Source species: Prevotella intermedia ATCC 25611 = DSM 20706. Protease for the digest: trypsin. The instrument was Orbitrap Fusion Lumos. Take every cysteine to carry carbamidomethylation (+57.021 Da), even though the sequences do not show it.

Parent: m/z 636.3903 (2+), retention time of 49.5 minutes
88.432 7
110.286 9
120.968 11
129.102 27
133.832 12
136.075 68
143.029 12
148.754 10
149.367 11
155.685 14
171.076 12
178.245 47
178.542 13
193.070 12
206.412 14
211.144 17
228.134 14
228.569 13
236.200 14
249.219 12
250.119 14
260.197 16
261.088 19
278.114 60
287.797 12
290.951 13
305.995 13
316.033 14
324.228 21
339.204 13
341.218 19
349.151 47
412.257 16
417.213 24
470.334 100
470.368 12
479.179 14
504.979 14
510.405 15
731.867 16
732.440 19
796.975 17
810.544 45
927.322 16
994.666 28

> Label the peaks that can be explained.
y2+ = 260.197, y4+ = 470.334, y7+ = 810.544, y9+ = 994.666, b2+ = 278.114, b3+ = 349.151, y1-H2O+ = 129.102, b2-NH3+ = 261.088, a2+ = 250.119, internal IP = 211.144, internal IN = 228.134, internal IIP = 324.228, internal INI = 341.218, internal AINI = 412.257, imm(Y) = 136.075

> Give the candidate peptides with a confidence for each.
1. YNAINIIPLLK [99%]

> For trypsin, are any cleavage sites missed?
No site was missed.

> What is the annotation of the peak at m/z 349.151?
The peak at m/z 349.151 belongs to b3+, i.e. the first 3 residues (YNA), charge 1+.

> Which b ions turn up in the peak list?
b2 and b3.

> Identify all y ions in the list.
y2, y4, y7 and y9.